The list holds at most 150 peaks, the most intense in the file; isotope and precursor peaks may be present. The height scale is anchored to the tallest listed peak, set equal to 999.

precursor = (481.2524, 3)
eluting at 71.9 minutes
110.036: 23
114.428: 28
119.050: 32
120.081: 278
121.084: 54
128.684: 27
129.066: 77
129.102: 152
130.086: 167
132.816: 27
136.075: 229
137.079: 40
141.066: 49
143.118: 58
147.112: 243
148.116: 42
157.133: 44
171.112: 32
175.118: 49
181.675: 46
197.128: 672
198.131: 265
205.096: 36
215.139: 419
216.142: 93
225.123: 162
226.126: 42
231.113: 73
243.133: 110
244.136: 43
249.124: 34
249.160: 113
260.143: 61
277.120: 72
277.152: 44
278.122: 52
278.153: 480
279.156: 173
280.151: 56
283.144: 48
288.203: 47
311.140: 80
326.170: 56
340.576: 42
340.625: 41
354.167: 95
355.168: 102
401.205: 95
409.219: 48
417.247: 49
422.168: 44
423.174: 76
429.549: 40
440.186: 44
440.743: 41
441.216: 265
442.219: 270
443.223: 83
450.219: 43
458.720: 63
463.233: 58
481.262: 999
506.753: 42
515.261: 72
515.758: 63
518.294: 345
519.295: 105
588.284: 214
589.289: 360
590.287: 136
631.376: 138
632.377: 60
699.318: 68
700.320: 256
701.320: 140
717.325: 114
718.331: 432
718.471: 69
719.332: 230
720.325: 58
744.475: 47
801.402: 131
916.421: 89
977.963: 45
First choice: VALEIDGPTHFSR (confidence 90%)
PTMs: none
Molecular formula: C64H100N18O20
Calculated mass: 1440.7361 Da
Share of listed intensity explained: 10%
Cleavages seen: 6 of 12
Observed mass: 1440.735 Da
Assignments:
- 120.081: Imm-F
- 121.084: Imm-F+i
- 143.118: a2
- 171.112: b2
- 175.118: y1
- 401.205: y7(2+)
- 409.219: y3
- 458.720: y8(2+)
- 506.753: y9-NH3(2+)
- 515.261: y9(2+)
- 515.758: y9(2+)+i
- 801.402: y7
- 916.421: y8

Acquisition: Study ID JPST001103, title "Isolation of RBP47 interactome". The biological material was derived from Arabidopsis thaliana. Sample details: material: leaf; extract: anti-GFP immunoprecipitate, on-bead tryptic digest. Enzyme: trypsin. Data acquired on LTQ Orbitrap.